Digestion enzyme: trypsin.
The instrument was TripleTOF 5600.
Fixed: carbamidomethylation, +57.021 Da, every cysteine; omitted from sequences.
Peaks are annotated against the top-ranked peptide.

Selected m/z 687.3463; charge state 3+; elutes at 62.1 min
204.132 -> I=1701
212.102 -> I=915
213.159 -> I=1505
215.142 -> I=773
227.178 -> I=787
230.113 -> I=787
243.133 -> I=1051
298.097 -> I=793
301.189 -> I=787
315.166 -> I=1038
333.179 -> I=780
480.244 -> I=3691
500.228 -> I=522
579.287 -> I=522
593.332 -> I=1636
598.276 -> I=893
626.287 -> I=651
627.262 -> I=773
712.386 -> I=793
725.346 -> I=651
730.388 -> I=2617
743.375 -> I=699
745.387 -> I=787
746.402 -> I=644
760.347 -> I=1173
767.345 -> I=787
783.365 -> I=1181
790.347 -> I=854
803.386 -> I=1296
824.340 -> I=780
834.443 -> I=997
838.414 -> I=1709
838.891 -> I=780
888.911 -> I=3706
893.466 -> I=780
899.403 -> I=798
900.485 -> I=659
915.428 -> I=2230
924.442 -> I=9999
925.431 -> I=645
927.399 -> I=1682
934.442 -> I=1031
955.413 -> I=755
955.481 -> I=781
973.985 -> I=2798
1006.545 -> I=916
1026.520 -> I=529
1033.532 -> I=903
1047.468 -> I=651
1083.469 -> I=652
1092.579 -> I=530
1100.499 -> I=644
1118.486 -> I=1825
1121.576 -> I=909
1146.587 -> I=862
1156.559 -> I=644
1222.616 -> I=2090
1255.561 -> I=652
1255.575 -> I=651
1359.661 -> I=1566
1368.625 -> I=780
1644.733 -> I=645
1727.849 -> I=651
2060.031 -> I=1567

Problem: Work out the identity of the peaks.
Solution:
mz,ion
204.132,y2
333.179,y3
480.244,y4
593.332,y5
730.388,y6
893.466,y7
1006.545,y8
1121.576,y9
1222.616,y10
1359.661,y11
760.347,y12++
888.911,y15++
924.442,y16++
973.985,y17++
213.159,b2
838.414,b8
1727.849,b15
315.166,y3-H2O
712.386,y6-H2O
915.428,y16-H2O++
725.346,b13-H2O++
2060.031,precursor
212.102,internal ATG-H2O
230.113,internal ATG
298.097,internal CH

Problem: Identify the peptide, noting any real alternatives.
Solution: IVATGVCHTDLYHLFEGK, high